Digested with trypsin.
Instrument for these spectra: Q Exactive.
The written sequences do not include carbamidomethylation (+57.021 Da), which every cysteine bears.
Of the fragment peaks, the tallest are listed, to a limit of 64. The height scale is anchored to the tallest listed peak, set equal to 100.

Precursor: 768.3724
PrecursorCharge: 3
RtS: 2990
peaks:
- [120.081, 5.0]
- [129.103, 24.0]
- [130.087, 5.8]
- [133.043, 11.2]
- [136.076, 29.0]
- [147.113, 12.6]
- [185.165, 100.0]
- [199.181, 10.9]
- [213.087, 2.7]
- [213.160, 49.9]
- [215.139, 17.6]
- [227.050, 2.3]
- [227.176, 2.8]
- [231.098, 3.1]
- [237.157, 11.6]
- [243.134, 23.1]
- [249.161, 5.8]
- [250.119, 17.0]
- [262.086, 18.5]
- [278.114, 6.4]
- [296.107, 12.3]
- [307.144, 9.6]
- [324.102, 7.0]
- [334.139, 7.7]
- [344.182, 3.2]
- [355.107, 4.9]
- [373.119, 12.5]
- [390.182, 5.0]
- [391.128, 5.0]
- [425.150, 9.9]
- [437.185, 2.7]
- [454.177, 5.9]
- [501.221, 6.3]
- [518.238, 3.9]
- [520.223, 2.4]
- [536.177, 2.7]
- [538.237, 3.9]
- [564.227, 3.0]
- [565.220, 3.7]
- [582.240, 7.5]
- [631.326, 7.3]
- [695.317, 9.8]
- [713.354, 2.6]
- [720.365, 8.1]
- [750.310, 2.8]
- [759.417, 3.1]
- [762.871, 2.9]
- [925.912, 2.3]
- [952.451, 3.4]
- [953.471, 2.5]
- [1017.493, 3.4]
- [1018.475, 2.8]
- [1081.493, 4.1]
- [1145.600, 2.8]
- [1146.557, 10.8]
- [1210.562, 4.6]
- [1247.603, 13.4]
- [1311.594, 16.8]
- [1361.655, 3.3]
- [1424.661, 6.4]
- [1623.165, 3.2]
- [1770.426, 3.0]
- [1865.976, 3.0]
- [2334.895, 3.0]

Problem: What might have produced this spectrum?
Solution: VIIETCYLTEEEKIQM(+15.99)CK (very high, 99%)

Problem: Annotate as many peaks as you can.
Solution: y_1 at 147.11, y_2 at 307.14, y_3 at 454.18, y_4 at 582.24, y_5 at 695.32, y_7 at 952.45, y_8 at 1081.49, y_9 at 1210.56, y_10 at 1311.59, y_11 at 1424.66, b_2 at 213.16, y_1-H2O at 129.10, y_1-NH3 at 130.09, y_3-CH4SO at 390.18, y_4-CH4SO at 518.24, y_4-H2O at 564.23, y_4-NH3 at 565.22, y_5-CH4SO at 631.33, y_6-CH4SO at 759.42, y_10-CH4SO at 1247.60, a_2 at 185.17, int. II-CO at 199.18, int. ET-H2O at 213.09, int. LT at 215.14, int. II at 227.18, int. ET at 231.10, int. IE at 243.13, int. TC at 262.09, int. CY-CO at 296.11, int. CY at 324.10, int. IET at 344.18, int. ETC-H2O at 373.12, int. ETC at 391.13, int. TCY at 425.15, int. CYL at 437.19, int. TCYL at 538.24, immonium C(cam) at 133.04, immonium Y at 136.08

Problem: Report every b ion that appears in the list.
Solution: b2.

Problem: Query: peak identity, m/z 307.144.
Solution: The ion y_2 accounts for m/z 307.144: the last 2 residues (CK), charge 1+.

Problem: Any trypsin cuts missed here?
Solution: Total missed: 1 (after K13).